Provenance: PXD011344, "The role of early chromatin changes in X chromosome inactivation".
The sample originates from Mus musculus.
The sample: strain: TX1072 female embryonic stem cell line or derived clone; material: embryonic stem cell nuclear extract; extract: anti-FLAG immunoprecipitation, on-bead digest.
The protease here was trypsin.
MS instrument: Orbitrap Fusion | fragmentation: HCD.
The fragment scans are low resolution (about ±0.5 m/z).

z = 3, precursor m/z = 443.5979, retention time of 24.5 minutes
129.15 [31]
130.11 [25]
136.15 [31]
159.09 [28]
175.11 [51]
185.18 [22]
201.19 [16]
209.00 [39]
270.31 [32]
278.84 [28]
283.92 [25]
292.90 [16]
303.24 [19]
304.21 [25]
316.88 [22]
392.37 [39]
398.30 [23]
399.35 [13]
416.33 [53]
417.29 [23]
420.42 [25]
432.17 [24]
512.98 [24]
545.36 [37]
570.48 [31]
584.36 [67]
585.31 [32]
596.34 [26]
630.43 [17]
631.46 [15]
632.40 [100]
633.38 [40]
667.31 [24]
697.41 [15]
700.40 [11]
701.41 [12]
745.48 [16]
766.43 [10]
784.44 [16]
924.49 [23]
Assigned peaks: y5 (632.40) | b4 (584.36) | y3 (416.33) | y1 (175.11) | y5 iso1 (633.38) | y4 (545.36) | b4 iso1 (585.31) | immonium W (159.09) | b3 (398.30) | y5^2 (316.88) | y2 (303.24) | y6 (745.48) | b4^2 (292.90) | b6 (784.44) | b5 (697.41) | b6-18 (766.43)
Suggested sequence: QRLWLSELKR
Chance of being right: 0.99
Could also be: -
PTMs: none
Elemental formula: C60H101N19O15
Monoisotopic mass: 1327.7725 Da
Intensity explained: 48%
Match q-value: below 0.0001